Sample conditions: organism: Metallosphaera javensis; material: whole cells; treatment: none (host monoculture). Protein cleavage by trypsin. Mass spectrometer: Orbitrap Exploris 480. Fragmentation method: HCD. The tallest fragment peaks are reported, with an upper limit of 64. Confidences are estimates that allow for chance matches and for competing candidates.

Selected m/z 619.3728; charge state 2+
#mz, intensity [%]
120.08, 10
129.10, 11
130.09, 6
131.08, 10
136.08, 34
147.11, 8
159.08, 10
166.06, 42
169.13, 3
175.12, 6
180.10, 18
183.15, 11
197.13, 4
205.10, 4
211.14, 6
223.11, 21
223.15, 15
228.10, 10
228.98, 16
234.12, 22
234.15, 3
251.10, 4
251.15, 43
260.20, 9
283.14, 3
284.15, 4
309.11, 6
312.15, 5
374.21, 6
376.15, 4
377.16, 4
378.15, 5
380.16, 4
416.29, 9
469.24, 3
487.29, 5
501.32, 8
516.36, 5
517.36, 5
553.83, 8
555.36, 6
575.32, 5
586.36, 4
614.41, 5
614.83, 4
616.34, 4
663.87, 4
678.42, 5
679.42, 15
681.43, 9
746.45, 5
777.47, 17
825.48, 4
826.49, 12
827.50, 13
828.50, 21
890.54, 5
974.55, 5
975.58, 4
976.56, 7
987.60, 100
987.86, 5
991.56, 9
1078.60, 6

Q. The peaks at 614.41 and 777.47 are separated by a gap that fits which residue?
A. Between the peaks lies a gap of 163.06, matching tyrosine (Y), for which the residue mass is 163.06.

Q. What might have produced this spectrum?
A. IHPIYIVVAGR
Match probability: 0.99

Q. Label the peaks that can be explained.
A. 987.60: y9 | 251.15: b2 | 136.08: imm Y | 777.47: y7 | 223.15: a2 | 501.32: y5 | 374.21: internal-PIY | 175.12: y1 | 487.29: internal-PIYI | 890.54: y8 | 614.41: y6 | 586.36: internal-PIYIV

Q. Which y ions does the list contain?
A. y1, y5, y6, y7, y8 and y9.

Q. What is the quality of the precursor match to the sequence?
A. Using the theoretical m/z of 619.3744, one obtains an error of -2.6 ppm.

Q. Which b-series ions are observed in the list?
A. b2.